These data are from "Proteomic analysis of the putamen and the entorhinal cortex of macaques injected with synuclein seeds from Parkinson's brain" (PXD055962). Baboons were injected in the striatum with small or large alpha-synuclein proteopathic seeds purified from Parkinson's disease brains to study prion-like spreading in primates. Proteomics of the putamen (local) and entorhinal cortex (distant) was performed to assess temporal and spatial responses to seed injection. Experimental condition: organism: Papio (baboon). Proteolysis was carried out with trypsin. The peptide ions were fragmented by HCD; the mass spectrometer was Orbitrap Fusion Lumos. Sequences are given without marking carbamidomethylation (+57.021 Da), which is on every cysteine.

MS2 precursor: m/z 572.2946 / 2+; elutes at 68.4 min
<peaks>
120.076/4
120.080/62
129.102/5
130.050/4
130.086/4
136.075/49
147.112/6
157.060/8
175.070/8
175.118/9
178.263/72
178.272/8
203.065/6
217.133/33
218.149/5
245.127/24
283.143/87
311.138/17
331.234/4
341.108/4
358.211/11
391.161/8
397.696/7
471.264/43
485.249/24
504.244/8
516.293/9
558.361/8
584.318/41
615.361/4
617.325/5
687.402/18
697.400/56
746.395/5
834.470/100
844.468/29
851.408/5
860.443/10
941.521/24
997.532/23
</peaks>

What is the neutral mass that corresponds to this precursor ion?
Using (m/z − 1.00728) × 2, the mass is 1142.575 Da.

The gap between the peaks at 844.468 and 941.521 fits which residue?
Observed difference: 97.053. Matching residue: proline (P). Residue mass: 97.053.

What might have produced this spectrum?
- SDPFLVFYR [firm, 99%]

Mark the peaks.
175.118 → y1 +R
485.249 → y3 +FY
584.318 → y4 +V
697.400 → y5 +L
844.468 → y6 +F
941.521 → y7 +P
471.264 → y7 2+
203.065 → b2 +SD
175.070 → a2
217.133 → internal PF-CO
245.127 → internal PF
358.211 → internal PFL
120.080 → F immonium
136.075 → Y immonium
Probably mixed in: FYFENLLAK, 2+, precursor 572.80. Ions: y1 147.112, y2 218.149, b2 311.138, y3 331.234, y5 558.361, y6 687.402, y7 834.470, y8 997.532